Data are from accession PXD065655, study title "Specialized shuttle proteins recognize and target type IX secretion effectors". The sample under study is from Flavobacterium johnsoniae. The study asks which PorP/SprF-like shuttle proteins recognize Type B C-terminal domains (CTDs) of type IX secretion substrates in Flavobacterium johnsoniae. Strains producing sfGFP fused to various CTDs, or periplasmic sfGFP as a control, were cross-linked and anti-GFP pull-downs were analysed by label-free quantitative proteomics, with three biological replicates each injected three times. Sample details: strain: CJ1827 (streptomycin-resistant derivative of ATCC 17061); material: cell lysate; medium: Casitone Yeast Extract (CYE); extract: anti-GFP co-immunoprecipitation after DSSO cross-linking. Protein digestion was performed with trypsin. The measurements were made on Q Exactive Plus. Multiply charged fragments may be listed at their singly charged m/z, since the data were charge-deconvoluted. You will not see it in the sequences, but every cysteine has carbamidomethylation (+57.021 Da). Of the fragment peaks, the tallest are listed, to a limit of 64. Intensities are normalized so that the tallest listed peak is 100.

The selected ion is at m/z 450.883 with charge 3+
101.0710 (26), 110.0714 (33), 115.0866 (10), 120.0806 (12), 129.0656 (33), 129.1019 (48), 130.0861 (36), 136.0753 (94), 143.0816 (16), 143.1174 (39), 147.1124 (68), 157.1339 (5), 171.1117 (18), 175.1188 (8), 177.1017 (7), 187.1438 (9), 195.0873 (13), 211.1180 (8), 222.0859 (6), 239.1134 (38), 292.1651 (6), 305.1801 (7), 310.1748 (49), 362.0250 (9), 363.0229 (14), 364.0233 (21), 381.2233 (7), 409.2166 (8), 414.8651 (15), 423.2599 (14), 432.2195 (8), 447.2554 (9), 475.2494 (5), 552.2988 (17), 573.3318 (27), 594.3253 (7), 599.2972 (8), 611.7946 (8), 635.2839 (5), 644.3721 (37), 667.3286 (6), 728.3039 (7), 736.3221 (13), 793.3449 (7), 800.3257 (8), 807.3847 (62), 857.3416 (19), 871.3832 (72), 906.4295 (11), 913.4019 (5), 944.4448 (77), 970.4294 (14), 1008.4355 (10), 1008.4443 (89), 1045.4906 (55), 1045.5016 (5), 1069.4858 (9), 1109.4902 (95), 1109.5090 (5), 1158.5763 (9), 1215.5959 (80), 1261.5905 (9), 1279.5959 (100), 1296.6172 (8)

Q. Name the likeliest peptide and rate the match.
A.
#1 AGITHGM[Oxidation]DELYK: high

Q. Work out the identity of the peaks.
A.
* 147.1124 = y1 +K
* 310.1748 = y2 +Y
* 423.2599 = y3 +L
* 552.2988 = y4 +E
* 667.3286 = y5 +D
* 871.3832 = y7 +GM[Oxidation]
* 1008.4443 = y8 +H
* 1109.4902 = y9 +T
* 611.7946 = y10++ +I
* 1279.5959 = y11 +G
* 129.0656 = b2 +AG
* 129.1019 = y1-H2O
* 130.0861 = y1-NH3
* 292.1651 = y2-H2O
* 807.3847 = y7-CH4SO
* 944.4448 = y8-CH4SO
* 1045.4906 = y9-CH4SO
* 1158.5763 = y10-CH4SO
* 1215.5959 = y11-CH4SO
* 1261.5905 = y11-H2O
* 101.0710 = a2
* 143.1174 = GI-CO internal
* 171.1117 = GI internal
* 195.0873 = HG internal
* 211.1180 = TH-CO internal
* 239.1134 = TH internal
* 409.2166 = GITH internal
* 110.0714 = Imm-H
* 136.0753 = Imm-Y

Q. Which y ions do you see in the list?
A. y1, y2, y3, y4, y5, y7, y8, y9, y10 and y11.

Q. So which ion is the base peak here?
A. That's y11 at m/z 1279.5959, in other words the last 11 residues (GITHGMDELYK), charge 1+.